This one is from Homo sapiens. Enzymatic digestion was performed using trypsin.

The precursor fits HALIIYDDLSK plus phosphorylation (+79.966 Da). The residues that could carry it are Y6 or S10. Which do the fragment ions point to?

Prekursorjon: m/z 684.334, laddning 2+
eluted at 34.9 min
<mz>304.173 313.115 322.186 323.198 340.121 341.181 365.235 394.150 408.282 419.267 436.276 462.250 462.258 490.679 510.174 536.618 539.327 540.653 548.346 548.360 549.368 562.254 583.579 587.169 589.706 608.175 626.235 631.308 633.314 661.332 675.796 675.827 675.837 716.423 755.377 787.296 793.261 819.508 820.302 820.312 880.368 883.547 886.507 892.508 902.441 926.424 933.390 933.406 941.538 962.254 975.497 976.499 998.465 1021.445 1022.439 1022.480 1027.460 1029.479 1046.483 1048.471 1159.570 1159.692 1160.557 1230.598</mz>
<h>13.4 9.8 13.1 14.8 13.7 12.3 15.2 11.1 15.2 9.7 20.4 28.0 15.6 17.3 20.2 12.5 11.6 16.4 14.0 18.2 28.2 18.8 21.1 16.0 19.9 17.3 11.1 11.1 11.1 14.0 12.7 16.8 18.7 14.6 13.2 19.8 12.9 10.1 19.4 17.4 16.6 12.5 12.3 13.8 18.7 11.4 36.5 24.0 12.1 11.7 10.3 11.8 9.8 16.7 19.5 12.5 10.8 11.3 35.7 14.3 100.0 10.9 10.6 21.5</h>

Evidence: y4 at 462.258 and b8 at 1021.445. Fits Y6. Does not fit S10. It sits on Y6: HALIIY[+79.9663]DDLSK.

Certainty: 0.99
Matched peaks:
304.173	b3-H2O
322.186	b3
462.258	y4
548.360	b5
675.827	p-NH3^2
820.312	y6
933.390	y7
1021.445	b8
1022.439	b8 iso1
1046.483	y8
1159.570	y9
1230.598	y10